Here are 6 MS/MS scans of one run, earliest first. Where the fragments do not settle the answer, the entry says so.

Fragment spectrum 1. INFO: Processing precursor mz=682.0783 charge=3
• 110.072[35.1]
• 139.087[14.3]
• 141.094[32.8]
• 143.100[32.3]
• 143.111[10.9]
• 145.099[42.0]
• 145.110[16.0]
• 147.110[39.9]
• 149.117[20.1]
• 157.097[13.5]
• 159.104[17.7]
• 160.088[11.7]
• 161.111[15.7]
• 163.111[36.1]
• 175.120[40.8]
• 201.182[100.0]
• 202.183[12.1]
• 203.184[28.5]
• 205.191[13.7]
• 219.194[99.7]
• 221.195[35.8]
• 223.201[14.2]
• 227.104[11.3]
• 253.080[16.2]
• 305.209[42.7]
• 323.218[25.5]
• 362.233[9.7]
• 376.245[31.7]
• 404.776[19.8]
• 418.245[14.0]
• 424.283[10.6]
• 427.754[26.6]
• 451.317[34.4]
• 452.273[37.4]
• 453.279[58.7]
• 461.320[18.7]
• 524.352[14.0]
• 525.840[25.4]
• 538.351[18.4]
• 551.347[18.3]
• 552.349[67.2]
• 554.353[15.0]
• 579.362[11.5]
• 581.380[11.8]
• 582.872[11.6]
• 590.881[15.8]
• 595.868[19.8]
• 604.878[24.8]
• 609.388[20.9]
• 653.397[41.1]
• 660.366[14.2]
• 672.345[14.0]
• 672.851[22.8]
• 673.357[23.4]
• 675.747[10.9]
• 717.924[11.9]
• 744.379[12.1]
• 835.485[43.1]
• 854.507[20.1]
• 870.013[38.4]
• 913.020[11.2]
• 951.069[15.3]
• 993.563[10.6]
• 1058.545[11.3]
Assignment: (itraq8)-AK(itraq8)LEGTPEASK(itraq8) at M+1
Est. probability: 99%
Elemental formula: C69[13C]21H155N22[15N]3O27
Calculated monoisotopic mass: 2042.2140 Da
Share of listed intensity explained: 22%
Measured neutral mass: 2043.213 Da (M+1 peak)
Fragment annotation: y5 (835.485), b7^2+ (653.397), y1 (451.317), b1 (376.245), b4^2+ (525.840), b6^2+ (604.878), y3 (609.388), b2^2+ (404.776), b6-H2O^2+ (595.868), b3^2+ (461.320), y2 (538.351), b5^2+ (554.353), y5^2+ (418.245), b8^2+ (717.924), precursor-H2O^3+ (675.747), y7 (993.563)

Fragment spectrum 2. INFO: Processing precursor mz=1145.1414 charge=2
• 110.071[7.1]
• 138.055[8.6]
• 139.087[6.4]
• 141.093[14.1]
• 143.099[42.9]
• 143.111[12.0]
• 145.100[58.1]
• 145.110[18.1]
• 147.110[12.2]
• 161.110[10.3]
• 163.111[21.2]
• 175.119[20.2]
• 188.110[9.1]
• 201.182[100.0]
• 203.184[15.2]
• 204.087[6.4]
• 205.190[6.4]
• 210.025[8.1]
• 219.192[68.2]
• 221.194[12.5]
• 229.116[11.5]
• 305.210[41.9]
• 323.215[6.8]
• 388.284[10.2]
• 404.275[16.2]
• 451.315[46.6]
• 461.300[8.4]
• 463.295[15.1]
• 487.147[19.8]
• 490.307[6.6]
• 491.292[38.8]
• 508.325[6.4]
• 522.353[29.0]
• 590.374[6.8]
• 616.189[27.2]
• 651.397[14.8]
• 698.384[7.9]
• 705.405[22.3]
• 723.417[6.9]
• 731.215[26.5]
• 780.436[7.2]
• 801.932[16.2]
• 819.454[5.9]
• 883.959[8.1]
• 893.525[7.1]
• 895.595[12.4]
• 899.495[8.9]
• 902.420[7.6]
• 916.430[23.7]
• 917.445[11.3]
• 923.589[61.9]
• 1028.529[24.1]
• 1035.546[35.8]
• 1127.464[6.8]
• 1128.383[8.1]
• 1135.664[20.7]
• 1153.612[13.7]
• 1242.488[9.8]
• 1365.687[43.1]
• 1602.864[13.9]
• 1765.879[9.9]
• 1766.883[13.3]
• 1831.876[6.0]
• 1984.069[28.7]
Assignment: (itraq8)-WK(itraq8)PDMELEEAK(itraq8) at M+1
Est. probability: 99%
Elemental formula: C82[13C]21H166N23[15N]3O29S
Calculated monoisotopic mass: 2287.2650 Da
Share of listed intensity explained: 31%
From protein: Proteasome subunit beta (C7M84_022251, A0A3R7MJS2)
Organism: Penaeus vannamei
Measured neutral mass: 2288.268 Da (M+1 peak)
Fragment annotation: b2 (923.589), y1 (451.315), y9 (1365.687), tag ion (305.210), b1 (491.292), y2 (522.353), b4 (1135.664), a1 (463.295), y3 (651.397), y7 (1153.612), a2 (895.595), y10^2+ (899.495), b9^2+ (883.959), b6^2+ (698.384), y4 (780.436), y5 (893.525), b8^2+ (819.454)

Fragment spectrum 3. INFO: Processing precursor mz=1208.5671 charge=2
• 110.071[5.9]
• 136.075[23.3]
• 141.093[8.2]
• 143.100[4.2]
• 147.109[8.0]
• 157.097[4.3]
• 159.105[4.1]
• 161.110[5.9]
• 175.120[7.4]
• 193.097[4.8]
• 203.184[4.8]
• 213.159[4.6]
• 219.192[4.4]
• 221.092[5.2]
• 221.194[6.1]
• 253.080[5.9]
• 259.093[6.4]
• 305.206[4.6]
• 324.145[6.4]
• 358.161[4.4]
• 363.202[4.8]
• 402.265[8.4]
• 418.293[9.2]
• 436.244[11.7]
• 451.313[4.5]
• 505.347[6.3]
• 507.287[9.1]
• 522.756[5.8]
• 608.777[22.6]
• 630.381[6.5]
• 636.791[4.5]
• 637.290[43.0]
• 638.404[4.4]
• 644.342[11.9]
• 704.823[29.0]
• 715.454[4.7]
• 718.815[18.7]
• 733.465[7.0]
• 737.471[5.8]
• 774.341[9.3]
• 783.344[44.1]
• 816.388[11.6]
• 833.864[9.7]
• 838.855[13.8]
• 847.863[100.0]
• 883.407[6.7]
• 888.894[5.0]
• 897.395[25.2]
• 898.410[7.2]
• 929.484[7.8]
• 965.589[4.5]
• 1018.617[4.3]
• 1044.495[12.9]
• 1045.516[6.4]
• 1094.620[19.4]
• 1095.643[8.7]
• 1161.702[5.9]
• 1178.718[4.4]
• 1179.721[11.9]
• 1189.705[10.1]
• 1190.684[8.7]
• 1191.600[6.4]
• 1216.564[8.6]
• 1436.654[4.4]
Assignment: (itraq8)-MAHGDLDGDGYEEVIVAGYT
Est. probability: 99%
Elemental formula: C98[13C]7H158N25[15N]O37S
Calculated monoisotopic mass: 2415.1207 Da
Share of listed intensity explained: 55%
From protein: VCBS repeat-containing protein (C7M84_000902, A0A423TV81)
Organism: Penaeus vannamei
Measured neutral mass: 2415.120 Da
Fragment annotation: b13^2+ (847.863), b12^2+ (783.344), b10^2+ (637.290), b14^2+ (897.395), imm. Y (136.075), b11^2+ (718.815), b13-H2O^2+ (838.855), b7 (1044.495), b3 (644.342), b1 (436.244), b5 (816.388), b12-H2O^2+ (774.341), b2 (507.287), b9 (1216.564), b6 (929.484), EE internal (259.093), imm. H (110.071), GY internal (221.092), GY-CO internal (193.097), VI internal (213.159), b11 (1436.654), EEV internal (358.161)

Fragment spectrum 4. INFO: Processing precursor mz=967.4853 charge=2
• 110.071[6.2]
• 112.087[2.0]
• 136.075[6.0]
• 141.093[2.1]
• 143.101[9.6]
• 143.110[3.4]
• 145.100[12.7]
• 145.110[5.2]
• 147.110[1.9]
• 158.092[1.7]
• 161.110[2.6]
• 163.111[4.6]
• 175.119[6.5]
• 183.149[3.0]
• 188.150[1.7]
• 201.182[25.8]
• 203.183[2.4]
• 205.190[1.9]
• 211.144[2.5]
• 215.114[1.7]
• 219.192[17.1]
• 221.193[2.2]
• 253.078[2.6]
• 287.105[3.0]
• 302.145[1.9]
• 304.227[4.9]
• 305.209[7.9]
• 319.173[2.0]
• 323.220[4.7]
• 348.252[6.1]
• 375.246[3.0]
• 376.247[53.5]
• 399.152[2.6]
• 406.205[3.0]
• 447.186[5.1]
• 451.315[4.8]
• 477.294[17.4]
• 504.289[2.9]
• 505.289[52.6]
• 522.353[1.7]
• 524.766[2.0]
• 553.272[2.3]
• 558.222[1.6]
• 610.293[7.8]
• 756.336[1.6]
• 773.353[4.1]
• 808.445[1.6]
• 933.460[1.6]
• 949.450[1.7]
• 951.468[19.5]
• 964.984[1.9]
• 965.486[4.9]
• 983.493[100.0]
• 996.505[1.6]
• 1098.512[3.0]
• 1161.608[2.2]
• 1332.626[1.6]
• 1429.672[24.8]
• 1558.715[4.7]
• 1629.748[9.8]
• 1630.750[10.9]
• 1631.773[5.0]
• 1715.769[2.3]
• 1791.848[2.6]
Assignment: (itraq8)-AEPSFDPLYGFSSGR
Est. probability: 75%
Measured neutral mass: 1932.956 Da
Fragment annotation: y9 (983.493), b1 (376.247), b2 (505.289), y13 (1429.672), b6 (951.468), a2 (477.294), y6 (610.293), y1 (175.119), a1 (348.252), imm. Y (136.075), PSFD internal (447.186), y9-H2O (965.486), y14 (1558.715), y7 (773.353), PL-CO internal (183.149), y4 (406.205), y10 (1098.512), PL internal (211.144), y5 (553.272), b8 (1161.608), imm. R-NH3 (112.087), y3 (319.173), y3-NH3 (302.145), y1-NH3 (158.092), y2-NH3 (215.114), b6-H2O (933.460), y7-NH3 (756.336), y12 (1332.626)

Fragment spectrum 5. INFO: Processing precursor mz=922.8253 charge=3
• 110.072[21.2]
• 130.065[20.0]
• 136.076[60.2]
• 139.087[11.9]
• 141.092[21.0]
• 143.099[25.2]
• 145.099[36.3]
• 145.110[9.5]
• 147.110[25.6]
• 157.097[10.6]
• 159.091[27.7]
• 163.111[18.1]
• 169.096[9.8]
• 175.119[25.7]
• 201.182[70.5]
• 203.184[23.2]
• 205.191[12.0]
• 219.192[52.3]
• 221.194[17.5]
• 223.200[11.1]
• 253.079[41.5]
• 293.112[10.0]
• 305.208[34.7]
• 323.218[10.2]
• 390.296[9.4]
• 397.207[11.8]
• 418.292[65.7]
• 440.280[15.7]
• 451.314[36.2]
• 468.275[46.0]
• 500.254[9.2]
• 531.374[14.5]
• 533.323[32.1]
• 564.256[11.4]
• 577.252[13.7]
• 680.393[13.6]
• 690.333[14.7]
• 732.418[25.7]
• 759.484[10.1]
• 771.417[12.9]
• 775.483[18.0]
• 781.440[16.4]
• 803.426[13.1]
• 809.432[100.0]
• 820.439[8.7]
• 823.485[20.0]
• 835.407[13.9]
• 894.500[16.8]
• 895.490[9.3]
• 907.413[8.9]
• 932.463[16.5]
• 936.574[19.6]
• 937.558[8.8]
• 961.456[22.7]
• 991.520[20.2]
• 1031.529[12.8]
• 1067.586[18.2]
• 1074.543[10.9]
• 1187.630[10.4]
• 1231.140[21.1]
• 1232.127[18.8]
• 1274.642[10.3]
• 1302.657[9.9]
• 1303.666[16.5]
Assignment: (itraq8)-YYGGTDIIDK(itraq8)VEILC(cam)QNR at M+1
Est. probability: 99%
Elemental formula: C108[13C]14H197N31[15N]2O37S
Calculated monoisotopic mass: 2764.4679 Da
Share of listed intensity explained: 24%
From protein: Serine hydroxymethyltransferase (C7M84_017570, A0A423SJP6)
Organism: Penaeus vannamei
Measured neutral mass: 2765.454 Da (M+1 peak)
Fragment annotation: imm. Y (136.076), b1 (468.275), y9^2+ (732.418), y1 (175.119), b6 (961.456), y12-NH3^2+ (894.500), b9 13C (1303.666), y7 (932.463), a1 (440.280), y5 (690.333), y4 (577.252), y6 (803.426), y8 (1031.529), b7 (1074.543), b8 (1187.630), b9 (1302.657)

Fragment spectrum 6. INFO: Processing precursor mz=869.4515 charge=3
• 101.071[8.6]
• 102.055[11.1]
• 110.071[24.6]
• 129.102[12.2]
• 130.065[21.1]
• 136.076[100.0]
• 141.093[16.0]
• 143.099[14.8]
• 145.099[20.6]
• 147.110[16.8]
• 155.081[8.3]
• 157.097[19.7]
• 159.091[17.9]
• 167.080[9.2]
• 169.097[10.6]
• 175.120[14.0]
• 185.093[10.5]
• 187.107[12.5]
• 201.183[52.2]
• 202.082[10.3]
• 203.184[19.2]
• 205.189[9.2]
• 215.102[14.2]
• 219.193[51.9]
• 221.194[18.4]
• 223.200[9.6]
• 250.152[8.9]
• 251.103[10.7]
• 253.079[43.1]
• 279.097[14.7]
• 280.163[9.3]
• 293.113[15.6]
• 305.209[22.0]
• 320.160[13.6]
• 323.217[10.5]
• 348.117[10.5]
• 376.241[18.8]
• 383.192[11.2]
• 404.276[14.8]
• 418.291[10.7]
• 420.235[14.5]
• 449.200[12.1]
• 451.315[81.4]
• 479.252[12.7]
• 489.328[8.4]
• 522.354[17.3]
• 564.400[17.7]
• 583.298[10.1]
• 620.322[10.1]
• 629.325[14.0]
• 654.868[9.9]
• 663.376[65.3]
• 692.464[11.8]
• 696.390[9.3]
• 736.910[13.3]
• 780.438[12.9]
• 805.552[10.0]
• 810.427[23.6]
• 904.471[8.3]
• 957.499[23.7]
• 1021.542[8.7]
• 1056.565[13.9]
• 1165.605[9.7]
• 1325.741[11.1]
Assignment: (itraq8)-N(deam)YINFVNSLAGAEEEQAK(itraq8)
Est. probability: 99%
Elemental formula: C101[13C]14H180N28[15N]2O38
Calculated monoisotopic mass: 2605.3485 Da
Share of listed intensity explained: 29%
Measured neutral mass: 2605.333 Da
Fragment annotation: imm. Y (136.076), y1 (451.315), b5 (957.499), b4 (810.427), tag ion (305.209), y2 (522.354), b1 (420.235), b6 (1056.565), imm. E (102.055), b2 (583.298), y8 (1165.605), b3 (696.390), imm. Q (101.071)

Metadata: In terms of species, the sample is from Penaeus vannamei. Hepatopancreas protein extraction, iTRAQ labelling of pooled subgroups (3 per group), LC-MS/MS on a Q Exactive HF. Recorded for this sample: material: hepatopancreas; treatment: white spot syndrome virus infection; time: 12 h post infection. Enzymatic digestion was performed using trypsin. Data acquired on Q Exactive HF.